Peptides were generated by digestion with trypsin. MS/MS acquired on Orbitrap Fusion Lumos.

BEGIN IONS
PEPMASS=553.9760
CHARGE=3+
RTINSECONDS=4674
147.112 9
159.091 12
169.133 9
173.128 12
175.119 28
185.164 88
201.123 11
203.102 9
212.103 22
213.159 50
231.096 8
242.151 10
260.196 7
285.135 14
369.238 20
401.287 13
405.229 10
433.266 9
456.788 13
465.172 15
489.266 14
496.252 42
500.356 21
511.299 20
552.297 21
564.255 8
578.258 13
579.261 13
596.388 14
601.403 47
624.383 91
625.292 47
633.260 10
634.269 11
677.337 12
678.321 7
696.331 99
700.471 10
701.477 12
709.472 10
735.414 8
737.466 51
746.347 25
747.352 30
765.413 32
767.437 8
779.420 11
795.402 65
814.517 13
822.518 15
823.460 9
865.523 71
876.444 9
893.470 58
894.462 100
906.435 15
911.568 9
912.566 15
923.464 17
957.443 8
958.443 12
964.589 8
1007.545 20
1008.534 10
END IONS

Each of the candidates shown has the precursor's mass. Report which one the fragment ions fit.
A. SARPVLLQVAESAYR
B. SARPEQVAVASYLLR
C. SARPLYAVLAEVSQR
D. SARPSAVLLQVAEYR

Which one? A, SARPVLLQVAESAYR.

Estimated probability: 99%
Annotated peaks: y6 (696.33), b6 (624.38), b8 (865.52), y7 (795.40), b7 (737.47), y5 (625.29), y4 (496.25), y1 (175.12), b7(2+) (369.24), b5 (511.30), y8 (923.46), y8-NH3 (906.44), a6 (596.39), a7 (709.47), b8(2+) (433.27), b9 (964.59), y6-H2O (678.32)